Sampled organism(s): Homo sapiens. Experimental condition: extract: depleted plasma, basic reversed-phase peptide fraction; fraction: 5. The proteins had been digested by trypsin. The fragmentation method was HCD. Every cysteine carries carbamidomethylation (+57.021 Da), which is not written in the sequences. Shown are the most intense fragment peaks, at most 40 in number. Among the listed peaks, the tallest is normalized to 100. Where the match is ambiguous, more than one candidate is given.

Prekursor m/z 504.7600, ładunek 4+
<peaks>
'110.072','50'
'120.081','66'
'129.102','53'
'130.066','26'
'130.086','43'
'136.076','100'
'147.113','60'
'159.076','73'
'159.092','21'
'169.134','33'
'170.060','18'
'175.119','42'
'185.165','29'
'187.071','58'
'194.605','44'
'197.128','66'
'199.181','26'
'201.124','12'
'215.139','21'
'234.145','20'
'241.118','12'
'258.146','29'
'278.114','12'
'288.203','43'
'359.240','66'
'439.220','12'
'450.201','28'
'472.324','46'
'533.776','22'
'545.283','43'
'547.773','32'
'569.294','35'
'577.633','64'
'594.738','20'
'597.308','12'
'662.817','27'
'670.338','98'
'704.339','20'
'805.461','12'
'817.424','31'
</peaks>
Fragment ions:
110.072: immonium H
129.102: y1-H2O
130.066: y2-NH3++
130.086: y1-NH3
136.076: immonium Y
147.113: y1
159.076: a2
169.134: int. VP-CO
187.071: b2
197.128: int. VP
258.146: a3
439.220: y3
545.283: y14+++
577.633: y15+++
662.817: y11++
817.424: y14++
Likeliest peptide: N(deam)AVPPVIHSPNDHVVYEK
Assignment confidence: 0.90
PTMs: deamidation on N1
Elemental formula: C91H138N24O28
Theoretical neutral mass: 2015.0112 Da
Precursor mass error: -0.2 ppm
Share of listed intensity explained: 50%
Measured neutral mass: 2015.011 Da
Order not fixed by the main ion series: N1-A2, P5-I7, H8-V15, Y16-E17